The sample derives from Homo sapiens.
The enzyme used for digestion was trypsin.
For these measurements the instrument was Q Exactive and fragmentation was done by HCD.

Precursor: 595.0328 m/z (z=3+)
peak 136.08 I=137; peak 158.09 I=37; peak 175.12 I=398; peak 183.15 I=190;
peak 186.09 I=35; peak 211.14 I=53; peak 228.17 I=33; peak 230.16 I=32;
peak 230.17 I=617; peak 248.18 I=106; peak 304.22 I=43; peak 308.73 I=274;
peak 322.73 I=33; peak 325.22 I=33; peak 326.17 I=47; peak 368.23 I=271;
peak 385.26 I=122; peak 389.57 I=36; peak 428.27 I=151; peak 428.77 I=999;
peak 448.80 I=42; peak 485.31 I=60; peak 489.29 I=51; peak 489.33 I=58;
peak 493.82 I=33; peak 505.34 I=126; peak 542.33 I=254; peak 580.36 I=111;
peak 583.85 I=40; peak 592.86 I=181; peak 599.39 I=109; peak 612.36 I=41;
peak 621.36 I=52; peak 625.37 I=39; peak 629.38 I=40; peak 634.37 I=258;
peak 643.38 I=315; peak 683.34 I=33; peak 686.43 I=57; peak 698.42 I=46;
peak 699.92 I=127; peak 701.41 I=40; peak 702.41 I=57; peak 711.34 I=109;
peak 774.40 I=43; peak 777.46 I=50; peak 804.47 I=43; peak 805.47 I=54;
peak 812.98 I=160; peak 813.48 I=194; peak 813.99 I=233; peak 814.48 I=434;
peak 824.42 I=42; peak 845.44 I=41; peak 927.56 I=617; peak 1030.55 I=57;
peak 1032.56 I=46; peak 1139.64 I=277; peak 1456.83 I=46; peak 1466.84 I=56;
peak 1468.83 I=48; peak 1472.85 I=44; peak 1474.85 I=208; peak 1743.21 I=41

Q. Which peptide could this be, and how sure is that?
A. (tmt)-GK(tmt)PDLNTTLPIR - almost certain, 99%

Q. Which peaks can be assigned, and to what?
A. 428.77 (b(4)(2+)), 927.56 (y(8)), 230.17 (intact tag), 814.48 (y(7)), 175.12 (y(1)), 643.38 (b(8)(2+)), 1139.64 (y(10)), 368.23 (y(3)-17), 634.37 (b(8)-18(2+)), 542.33 (b(6)(2+)), 183.15 (int. LP-28), 592.86 (b(7)(2+)), 699.92 (b(9)(2+)), 385.26 (y(3)), 599.39 (y(5)), 485.31 (b(5)(2+)), 211.14 (int. LP), 326.17 (int. PDL), 583.85 (b(7)-18(2+)), 158.09 (y(1)-17), 322.73 (b(2)(2+))